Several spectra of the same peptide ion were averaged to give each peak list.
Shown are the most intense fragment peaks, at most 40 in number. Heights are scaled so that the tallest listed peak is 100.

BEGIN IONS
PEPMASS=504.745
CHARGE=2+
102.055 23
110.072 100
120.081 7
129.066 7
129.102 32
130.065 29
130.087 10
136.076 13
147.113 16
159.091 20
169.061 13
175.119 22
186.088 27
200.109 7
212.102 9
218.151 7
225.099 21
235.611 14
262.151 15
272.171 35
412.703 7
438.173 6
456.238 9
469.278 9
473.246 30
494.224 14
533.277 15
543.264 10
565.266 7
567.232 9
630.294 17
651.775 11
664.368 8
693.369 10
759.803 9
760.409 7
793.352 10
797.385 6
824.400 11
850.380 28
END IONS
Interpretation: PNTYPM[Oxidation]AAK
Confidence: high, 90%
PTMs: oxidation on M6 | Molecular formula: C44H69N11O14S | Theoretical neutral mass: 1007.4746 Da | Matched intensity: 18% | Stretches of unproven order: P1-N2, T3-Y4, P5-A7
Peak labels: 129.102: y1-H2O | 130.087: y1-NH3 | 136.076: immonium Y | 147.113: y1 | 212.102: b2 | 218.151: y2 | 469.278: y5-CH4SO | 533.277: y5 | 797.385: y7

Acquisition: organism=Escherichia coli. The peptide ions were fragmented by HCD.